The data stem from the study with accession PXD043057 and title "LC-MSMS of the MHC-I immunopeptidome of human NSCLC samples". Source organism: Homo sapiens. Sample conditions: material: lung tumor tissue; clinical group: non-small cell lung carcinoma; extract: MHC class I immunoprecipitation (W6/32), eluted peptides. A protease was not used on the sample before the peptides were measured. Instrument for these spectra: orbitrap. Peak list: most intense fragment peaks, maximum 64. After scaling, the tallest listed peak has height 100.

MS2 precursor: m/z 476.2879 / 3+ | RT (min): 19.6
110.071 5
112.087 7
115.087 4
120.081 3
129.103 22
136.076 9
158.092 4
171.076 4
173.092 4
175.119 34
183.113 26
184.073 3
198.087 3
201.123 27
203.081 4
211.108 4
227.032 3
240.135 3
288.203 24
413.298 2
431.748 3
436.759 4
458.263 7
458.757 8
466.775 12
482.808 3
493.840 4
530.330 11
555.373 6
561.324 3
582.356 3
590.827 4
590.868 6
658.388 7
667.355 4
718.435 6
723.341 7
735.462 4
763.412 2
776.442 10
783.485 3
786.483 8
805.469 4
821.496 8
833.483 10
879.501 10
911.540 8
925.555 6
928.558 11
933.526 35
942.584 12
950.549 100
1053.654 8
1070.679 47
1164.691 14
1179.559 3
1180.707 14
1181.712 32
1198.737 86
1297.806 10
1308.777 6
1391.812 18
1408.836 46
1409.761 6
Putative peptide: EVQKRKQLELR
ID confidence: very strong, 99%
Modifications: none; Chemical formula: C61H111N21O18; Calculated mass: 1425.8416 Da; Error: +0.2 ppm; Explained intensity: 42%; Cleavages seen: 9 of 10; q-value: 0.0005; Neutral mass: 1425.842 Da
Fragment ions: 112.09 (Imm-R-NH3); 158.09 (y1-NH3); 175.12 (y1); 201.12 (a2); 211.11 (b2-H2O); 288.20 (y2); 413.30 (int(KRK)); 530.33 (y4); 561.32 (b9-H2O²⁺); 590.87 (y9-H2O²⁺); 658.39 (y5); 786.48 (y6); 925.56 (y7-NH3); 942.58 (y7); 1053.65 (y8-NH3); 1070.68 (y8); 1181.71 (y9-NH3); 1198.74 (y9); 1297.81 (y10)